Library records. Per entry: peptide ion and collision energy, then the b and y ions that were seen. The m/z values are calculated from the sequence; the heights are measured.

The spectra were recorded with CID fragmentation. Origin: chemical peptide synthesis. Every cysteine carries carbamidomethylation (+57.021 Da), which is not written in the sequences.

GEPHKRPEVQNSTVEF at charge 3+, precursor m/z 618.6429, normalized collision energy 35
166.086 1 y(1)
187.071 1 b(2)
284.124 1 b(3)
295.129 5 y(2)
353.193 1 b(6)(2+)
394.197 1 y(3)
421.183 1 b(4)
466.241 1 b(8)(2+)
495.245 1 y(4)
579.804 1 b(10)(2+)
582.277 1 y(5)
636.826 1 b(11)(2+)
653.325 1 y(11)(2+)
680.342 1 b(12)(2+)
696.320 1 y(6)
705.379 1 b(6)
717.373 1 y(12)(2+)
730.866 7 b(13)(2+)
780.400 100 b(14)(2+)
785.902 1 y(13)(2+)
802.432 1 b(7)
824.378 1 y(7)
844.921 79 b(15)(2+)
923.447 1 y(8)
931.474 1 b(8)
1030.543 1 b(9)
1052.490 1 y(9)
1149.542 1 y(10)
1158.601 1 b(10)
1305.643 1 y(11)

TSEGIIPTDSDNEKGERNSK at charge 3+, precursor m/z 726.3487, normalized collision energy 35
234.145 1 y(2)
252.648 1 y(4)(2+)
317.169 1 y(5)(2+)
318.130 1 b(3)
345.680 1 y(6)(2+)
348.188 1 y(3)
375.151 1 b(4)
409.728 1 y(7)(2+)
474.249 1 y(8)(2+)
488.235 6 b(5)
504.289 1 y(4)
531.270 1 y(9)(2+)
588.784 1 y(10)(2+)
601.319 7 b(6)
632.300 3 y(11)(2+)
633.331 1 y(5)
689.813 1 y(12)(2+)
690.353 1 y(6)
698.372 1 b(7)
740.337 1 y(13)(2+)
744.347 1 b(14)(2+)
772.857 1 b(15)(2+)
788.864 100 y(14)(2+)
799.420 1 b(8)
818.448 1 y(7)
837.379 1 b(16)(2+)
845.406 68 y(15)(2+)
901.948 8 y(16)(2+)
914.447 1 b(9)
915.429 1 b(17)(2+)
930.458 30 y(17)(2+)
947.490 1 y(8)
972.451 1 b(18)(2+)
994.980 18 y(18)(2+)
1001.479 1 b(10)
1015.967 1 b(19)(2+)
1038.496 1 y(19)(2+)
1061.533 1 y(9)
1116.505 1 b(11)
1176.560 1 y(10)
1230.548 1 b(12)
1263.592 1 y(11)
1359.591 1 b(13)
1378.619 1 y(12)
1479.667 1 y(13)
1487.686 1 b(14)
1576.720 1 y(14)

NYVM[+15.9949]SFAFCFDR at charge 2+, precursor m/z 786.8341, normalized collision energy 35
278.114 14 b(2)
290.146 6 y(2)
377.182 37 b(3)
408.179 1 y(6)(2+)
437.214 18 y(3)
524.217 22 b(4)
525.229 4 y(8)(2+)
597.245 66 y(4)
598.747 6 y(9)(2+)
611.249 7 b(5)
648.281 55 y(10)(2+)
729.813 19 y(11)(2+)
744.313 78 y(5)
758.318 30 b(6)
815.350 88 y(6)
829.355 21 b(7)
962.419 30 y(7)
976.423 18 b(8)
1049.451 72 y(8)
1136.454 9 b(9)
1196.486 100 y(9)
1283.522 6 b(10)
1295.555 49 y(10)
1398.549 8 b(11)

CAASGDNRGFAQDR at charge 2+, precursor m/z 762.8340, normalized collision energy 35
232.075 4 b(2)
290.146 3 y(2)
303.112 21 b(3)
390.144 4 b(4)
416.672 2 b(8)(2+)
418.204 2 y(3)
425.220 3 y(7)(2+)
445.183 2 b(9)(2+)
447.166 1 b(5)
482.241 100 y(8)(2+)
489.242 15 y(4)
518.717 3 b(10)(2+)
539.755 3 y(9)(2+)
562.193 13 b(6)
568.266 1 y(10)(2+)
611.782 2 y(11)(2+)
618.265 1 b(12)(2+)
636.310 6 y(5)
647.300 13 y(12)(2+)
675.778 9 b(13)(2+)
676.236 7 b(7)
693.331 33 y(6)
832.337 21 b(8)
849.433 3 y(7)
889.358 4 b(9)
963.476 17 y(8)
1036.427 7 b(10)
1107.464 10 b(11)
1135.524 1 y(10)
1235.522 5 b(12)
1350.549 74 b(13)
1364.630 1 y(13)